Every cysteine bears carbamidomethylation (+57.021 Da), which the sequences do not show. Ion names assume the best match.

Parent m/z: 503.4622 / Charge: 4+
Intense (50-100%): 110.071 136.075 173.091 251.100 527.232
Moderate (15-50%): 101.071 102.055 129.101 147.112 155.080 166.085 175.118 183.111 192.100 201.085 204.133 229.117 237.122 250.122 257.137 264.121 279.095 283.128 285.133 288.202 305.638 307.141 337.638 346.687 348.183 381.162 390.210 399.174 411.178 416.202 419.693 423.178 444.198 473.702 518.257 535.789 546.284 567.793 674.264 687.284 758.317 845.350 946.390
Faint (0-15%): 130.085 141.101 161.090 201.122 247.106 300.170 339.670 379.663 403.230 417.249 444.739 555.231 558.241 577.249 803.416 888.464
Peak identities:
147.112 → y1
307.141 → y2
444.198 → y3
558.241 → y4
687.284 → y5
758.317 → y6
379.663 → y6^2+
845.350 → y7
423.178 → y7^2+
946.390 → y8
473.702 → y8^2+
555.231 → y9^2+
285.133 → b2
399.174 → b3
527.232 → b4
264.121 → b4^2+
674.264 → b5
337.638 → b5^2+
129.101 → y1-H2O
130.085 → y1-NH3
381.162 → b3-H2O
257.137 → a2
173.091 → internal-AE-CO
201.085 → internal-AE
201.122 → internal-LD-CO
229.117 → internal-LD
251.100 → internal-DY-CO
279.095 → internal-DY
101.071 → Imm-Q
102.055 → Imm-E
110.071 → Imm-H
136.075 → Imm-Y
Matches:
#1 HFNQM[Oxidation]LDYTSAENHCK [90%]
Modified residues: oxidation on M5; Chemical formula: C84H123N25O29S2; Monoisotopic mass: 2009.8360 Da; Mass error: -8.1 ppm; Share of listed intensity explained: 60%; Bond coverage: 13 of 15; Protein's organism: Salmo salar; Residues the ladder does not order: H1-F2, L6-D7

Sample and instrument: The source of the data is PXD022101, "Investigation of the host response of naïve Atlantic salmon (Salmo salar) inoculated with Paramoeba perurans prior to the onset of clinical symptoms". This one is from Salmo salar. Conditions of this sample: material: blood serum. Peptides were produced with trypsin as the protease. Instrument: Q Exactive, HCD.